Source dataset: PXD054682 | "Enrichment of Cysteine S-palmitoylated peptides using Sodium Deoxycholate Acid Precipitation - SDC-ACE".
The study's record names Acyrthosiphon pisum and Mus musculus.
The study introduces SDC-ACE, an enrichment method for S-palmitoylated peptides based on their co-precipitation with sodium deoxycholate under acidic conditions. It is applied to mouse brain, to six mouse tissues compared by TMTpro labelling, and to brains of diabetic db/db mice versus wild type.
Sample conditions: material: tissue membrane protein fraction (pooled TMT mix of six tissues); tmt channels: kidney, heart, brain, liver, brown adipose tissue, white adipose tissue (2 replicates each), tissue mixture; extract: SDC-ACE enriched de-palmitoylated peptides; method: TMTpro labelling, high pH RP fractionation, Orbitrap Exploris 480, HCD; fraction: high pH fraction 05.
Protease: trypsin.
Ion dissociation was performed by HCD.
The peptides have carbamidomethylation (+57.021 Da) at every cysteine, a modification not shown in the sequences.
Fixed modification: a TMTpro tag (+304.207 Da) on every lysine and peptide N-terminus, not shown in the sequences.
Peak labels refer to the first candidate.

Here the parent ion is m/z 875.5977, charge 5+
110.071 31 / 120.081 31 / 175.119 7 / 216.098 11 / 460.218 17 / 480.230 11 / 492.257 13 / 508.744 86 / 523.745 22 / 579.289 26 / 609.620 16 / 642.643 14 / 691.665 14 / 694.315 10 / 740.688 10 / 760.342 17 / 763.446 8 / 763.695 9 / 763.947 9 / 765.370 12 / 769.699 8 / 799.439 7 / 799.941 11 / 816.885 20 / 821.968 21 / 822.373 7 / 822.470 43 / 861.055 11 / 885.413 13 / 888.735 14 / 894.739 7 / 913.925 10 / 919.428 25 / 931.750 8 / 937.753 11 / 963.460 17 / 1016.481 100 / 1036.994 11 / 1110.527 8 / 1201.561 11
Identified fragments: 175.12 [y1], 492.26 [y4], 579.29 [y5], 694.32 [y6], 822.37 [y7], 919.43 [y8], 460.22 [y8^2], 1016.48 [y9], 508.74 [y9^2], 1201.56 [y11], 765.37 [b5], 480.23 [b7^2], 523.75 [b8^2], 760.34 [b13^2], 816.89 [b14^2], 885.41 [b15^2], 913.93 [b16^2], 609.62 [b16^3], 963.46 [b17^2], 642.64 [b17^3], 1036.99 [b18^2], 691.67 [b18^3], 1110.53 [b19^2], 740.69 [b19^3], 769.70 [b20^3], 861.06 [b22^3], 894.74 [b23^3], 937.75 [b24^3], 216.10 [NT internal], 110.07 [immonium H], 120.08 [immonium F]
Top candidate: DNSGSHGSPTSGMLHGVFFSCNTEFNTGQPPQDSPYGR
Posterior probability: 99%
Mods: only the fixed ones
Calculated mass: 4372.9463 Da
Precursor mass error: +1.3 ppm
Explained intensity: 83%
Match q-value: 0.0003
From protein: Phytanoyl-CoA hydroxylase-interacting protein (Phyhip, Q8K0S0)
Protein positions: 166-203
Organism: Mus musculus
Residues whose order the peaks leave open: D1-S5, H6-G7, P9-M13, C21-N22, F25-T27, G28-Q29, P35-G37